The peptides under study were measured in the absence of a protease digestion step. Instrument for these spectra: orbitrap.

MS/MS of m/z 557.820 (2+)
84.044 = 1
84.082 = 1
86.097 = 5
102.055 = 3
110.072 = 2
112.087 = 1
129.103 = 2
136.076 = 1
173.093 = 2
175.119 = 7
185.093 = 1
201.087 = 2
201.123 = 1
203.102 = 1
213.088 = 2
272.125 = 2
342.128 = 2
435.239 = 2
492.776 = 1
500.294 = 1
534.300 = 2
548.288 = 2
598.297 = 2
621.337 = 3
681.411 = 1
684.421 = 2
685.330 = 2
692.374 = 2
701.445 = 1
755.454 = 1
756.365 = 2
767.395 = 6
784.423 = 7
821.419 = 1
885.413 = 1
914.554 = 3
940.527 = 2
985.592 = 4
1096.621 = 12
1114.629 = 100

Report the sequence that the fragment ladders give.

The precursor at m/z 557.820, charge 2+, has a neutral mass of 1113.625 Da.

y series (read from the C-terminus; start 19.018, water plus a proton):
y1 175.119: +156.101 = R
y? 701.445: +526.326 = a gap that this step does not resolve
y? 914.554: +213.109 = a gap consistent with G + R, or N + V
y? 985.592: +71.038 = A
Mass difference, last y ion to MH+: 129.04 = E

b series, reading in from the N-terminus, initial value a proton (1.007):
b2 201.087: +200.080 = a gap consistent with A + E, or C + P
b3 272.125: +71.038 = A
b? 784.423: +512.298 = a gap that this step does not resolve
b? 940.527: +156.104 = R
Remainder from the last b ion to MH+ minus water: 156.10 = R

b 272.125 plus y 701.445 differs from the neutral mass plus two protons by 142.07 = maybe A + A
b 784.423 plus y 701.445 differs from the neutral mass plus two protons by 370.23 = a gap that this step does not resolve

That gives EAA<142.07><370.23>RR; these steps do not settle the rest.

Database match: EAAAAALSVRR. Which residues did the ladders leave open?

142.07 = AA (calculated 142.074)
370.23 = ALSV (calculated 370.222)
Peptide mass: 1113.625 Da (calculated).

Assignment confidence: high
Fragment ions: 1114.63 [precursor], 784.42 [b9], 175.12 [y1], 86.10 [imm. L/I], 985.59 [y10], 102.06 [a1], 914.55 [y9], 201.09 [b2], 173.09 [a2], 940.53 [b10], 272.13 [b3], 684.42 [y6-NH3], 112.09 [imm. R-NH3], 755.45 [y7-NH3], 701.45 [y6], 500.29 [y4-NH3], 84.04 [imm. E-H2O]